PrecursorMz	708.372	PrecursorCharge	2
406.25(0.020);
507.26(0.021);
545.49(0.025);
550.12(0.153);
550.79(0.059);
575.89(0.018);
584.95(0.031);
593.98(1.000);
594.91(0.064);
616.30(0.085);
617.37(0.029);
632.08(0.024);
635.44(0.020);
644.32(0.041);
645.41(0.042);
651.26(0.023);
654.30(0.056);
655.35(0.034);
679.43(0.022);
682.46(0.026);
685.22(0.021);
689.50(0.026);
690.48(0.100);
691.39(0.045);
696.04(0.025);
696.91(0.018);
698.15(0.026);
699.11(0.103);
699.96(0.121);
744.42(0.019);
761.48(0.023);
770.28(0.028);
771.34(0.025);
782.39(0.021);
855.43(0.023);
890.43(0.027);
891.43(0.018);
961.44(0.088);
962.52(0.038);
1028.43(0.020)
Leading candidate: NDPKAEELLSTAK
Confidence: 99%
Elemental formula: C60H102N16O23
Calculated mass: 1414.7304 Da
Share of listed intensity explained: 51%
Backbone bonds with an ion: 5 of 12
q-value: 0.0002
Order taken from the database: N1-D2, P3-K4, E7-L9, S10-K13
What each peak is: 593.98 y11^2, 699.11 prec-H2O^2, 961.44 y9, 962.52 y9 iso1, 890.43 y8, 761.48 y7, 406.25 y4, 744.42 y7-NH3, 891.43 y8 iso1

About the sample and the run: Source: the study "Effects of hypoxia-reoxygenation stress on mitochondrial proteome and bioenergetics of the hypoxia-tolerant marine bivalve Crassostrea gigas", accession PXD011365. The specimen is from Magallana gigas. Sample conditions: material: gill mitochondria; extract: phosphoprotein-enriched mitochondrial proteins. For digestion, trypsin was used. Low-resolution MS/MS; allow 0.5 m/z on fragment masses.